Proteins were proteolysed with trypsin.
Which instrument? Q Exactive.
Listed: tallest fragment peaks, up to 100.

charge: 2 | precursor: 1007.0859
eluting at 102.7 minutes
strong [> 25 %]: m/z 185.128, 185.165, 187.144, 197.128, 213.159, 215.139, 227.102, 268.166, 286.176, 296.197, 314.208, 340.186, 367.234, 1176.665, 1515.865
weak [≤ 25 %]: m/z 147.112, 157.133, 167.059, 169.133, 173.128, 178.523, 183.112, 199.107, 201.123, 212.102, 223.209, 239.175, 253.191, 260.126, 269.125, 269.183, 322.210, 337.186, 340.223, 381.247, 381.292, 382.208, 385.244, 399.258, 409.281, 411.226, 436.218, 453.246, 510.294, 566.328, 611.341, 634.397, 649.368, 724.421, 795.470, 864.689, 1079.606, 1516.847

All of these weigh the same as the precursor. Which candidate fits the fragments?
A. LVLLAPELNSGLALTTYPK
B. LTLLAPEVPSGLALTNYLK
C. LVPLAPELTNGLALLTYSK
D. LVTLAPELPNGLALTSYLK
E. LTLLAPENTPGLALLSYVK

Candidate D. Matching the b and y ions to the spectrum gives 2 for A, 4 for B, 6 for C, 10 for D and 2 for E.

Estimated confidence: secure, 99%
Fragment annotation:
147.112 y1
510.294 y4
611.341 y5
795.470 y7
1079.606 y10
1176.665 y11
1515.865 y14
213.159 b2
314.208 b3
724.421 b7
296.197 b3-H2O
409.281 b4-H2O
185.165 a2
268.166 internal-TLA-H2O
269.125 internal-PNG
286.176 internal-TLA
340.186 internal-PEL
382.208 internal-LPNG
385.244 internal-VTLA
399.258 internal-LALT
411.226 internal-LAPE
453.246 internal-PNGLA
566.328 internal-PNGLAL